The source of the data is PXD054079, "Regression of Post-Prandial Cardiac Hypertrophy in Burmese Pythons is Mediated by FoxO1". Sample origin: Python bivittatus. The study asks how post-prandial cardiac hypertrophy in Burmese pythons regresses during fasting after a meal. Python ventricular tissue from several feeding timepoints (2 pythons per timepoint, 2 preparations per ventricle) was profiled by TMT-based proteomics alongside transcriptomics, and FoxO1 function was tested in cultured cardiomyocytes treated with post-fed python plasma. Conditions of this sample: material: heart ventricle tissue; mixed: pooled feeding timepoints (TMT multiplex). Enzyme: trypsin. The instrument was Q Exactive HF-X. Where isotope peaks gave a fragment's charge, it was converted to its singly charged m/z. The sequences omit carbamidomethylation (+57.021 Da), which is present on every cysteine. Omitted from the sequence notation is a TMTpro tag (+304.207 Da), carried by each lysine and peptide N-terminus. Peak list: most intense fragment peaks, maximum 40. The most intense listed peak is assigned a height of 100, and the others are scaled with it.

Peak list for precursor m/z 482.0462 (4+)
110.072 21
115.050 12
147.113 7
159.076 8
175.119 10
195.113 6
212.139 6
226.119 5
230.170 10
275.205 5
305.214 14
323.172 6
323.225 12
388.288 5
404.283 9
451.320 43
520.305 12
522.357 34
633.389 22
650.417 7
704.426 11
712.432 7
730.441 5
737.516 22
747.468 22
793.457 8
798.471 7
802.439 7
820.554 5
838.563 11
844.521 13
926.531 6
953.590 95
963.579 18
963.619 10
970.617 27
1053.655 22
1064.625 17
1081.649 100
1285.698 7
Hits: {"KTDQPPQAK": "99%"}
PTMs: only the fixed ones | Calculated monoisotopic mass: 1924.1563 Da | Error: -0.3 ppm | Explained intensity: 67% | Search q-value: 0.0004 | Organism: Python bivittatus | Stretches of unproven order: none
Fragment ions: 195.113 -> int(PP), 226.119 -> int(QP), 305.214 -> whole tag, 323.172 -> int(QPP), 451.320 -> y1, 522.357 -> y2, 633.389 -> y3-NH3, 650.417 -> y3, 730.441 -> y4-NH3, 737.516 -> b1, 747.468 -> y4, 820.554 -> b2-H2O, 838.563 -> b2, 844.521 -> y5, 953.590 -> b3, 1053.655 -> a4, 1064.625 -> b4-NH3, 1081.649 -> b4